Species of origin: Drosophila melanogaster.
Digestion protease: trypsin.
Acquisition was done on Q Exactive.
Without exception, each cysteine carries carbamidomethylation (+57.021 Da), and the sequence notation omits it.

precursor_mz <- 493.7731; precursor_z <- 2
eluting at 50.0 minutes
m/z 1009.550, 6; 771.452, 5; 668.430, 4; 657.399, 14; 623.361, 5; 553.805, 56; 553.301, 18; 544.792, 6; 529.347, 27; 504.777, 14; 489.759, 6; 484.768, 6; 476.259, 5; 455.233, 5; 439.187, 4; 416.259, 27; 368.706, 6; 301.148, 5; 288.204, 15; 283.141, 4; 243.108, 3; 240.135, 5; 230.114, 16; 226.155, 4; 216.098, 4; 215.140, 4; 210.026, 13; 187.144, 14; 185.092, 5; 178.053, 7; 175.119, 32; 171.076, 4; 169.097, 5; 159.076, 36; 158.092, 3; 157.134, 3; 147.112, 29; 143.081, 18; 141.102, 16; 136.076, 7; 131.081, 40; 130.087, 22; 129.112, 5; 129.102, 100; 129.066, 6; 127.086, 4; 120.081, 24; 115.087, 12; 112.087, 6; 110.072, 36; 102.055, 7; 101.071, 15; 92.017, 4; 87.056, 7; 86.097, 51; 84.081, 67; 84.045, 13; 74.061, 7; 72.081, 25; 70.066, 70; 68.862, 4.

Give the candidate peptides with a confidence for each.
#1 AGSNQLQLR, near certain, 99%

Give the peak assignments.
86.097 -> immonium L/I | 175.119 -> y1+ | 416.259 -> y3+ | 529.347 -> y4+ | 288.204 -> y2+ | 101.071 -> a2+ | 657.399 -> y5+ | 84.045 -> immonium Q-NH3 | 87.056 -> immonium N | 129.066 -> b2+ | 484.768 -> p-H2O++ | 112.087 -> immonium R-NH3 | 771.452 -> y6+ | 216.098 -> b3+ | 158.092 -> y1-NH3+

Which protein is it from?
Protein vav (Vav, Q9NHV9), residues 741 to 749.

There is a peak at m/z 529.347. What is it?
m/z 529.347 is due to y4+, that is, the last 4 residues (LQLR), charge 1+.